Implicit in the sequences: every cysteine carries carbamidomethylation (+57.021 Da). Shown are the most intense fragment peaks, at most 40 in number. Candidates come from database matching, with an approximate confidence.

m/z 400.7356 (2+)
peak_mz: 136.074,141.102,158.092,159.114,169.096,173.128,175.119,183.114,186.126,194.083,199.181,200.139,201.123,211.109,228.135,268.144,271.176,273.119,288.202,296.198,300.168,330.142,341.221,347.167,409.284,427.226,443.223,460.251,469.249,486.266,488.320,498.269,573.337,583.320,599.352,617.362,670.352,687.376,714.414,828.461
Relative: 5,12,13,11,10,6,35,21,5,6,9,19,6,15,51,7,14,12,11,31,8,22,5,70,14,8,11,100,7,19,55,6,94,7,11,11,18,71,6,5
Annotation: y4 at 460.251 | y5 at 573.337 | y6 at 687.376 | y3 at 347.167 | b2 at 228.135 | y1 at 175.119 | y3-NH3 at 330.142 | a2 at 200.139 | y6-NH3 at 670.352 | b2-NH3 at 211.109 | y1-NH3 at 158.092 | y2-NH3 at 273.119 | y4-NH3 at 443.223 | b3 at 341.221
Ranked matches:
  LNIIGDR: 65%
  LNILGDR: 30%
The sequence fits with Ile and with Leu.

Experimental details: The sample originates from Oryctolagus cuniculus cuniculus. The study asks whether 18 generations of selection for daily growth in a paternal rabbit line changed seminal traits, seminal plasma and sperm proteome, and fertility, comparing two groups re-derived from vitrified embryos. This dataset is the spectral library for spermatozoon membrane proteins, built from a pool of all membrane samples. Experimental condition: strain: paternal line R; material: spermatozoa. The peptides come from proteins digested with trypsin. Instrument for these spectra: TripleTOF 5600.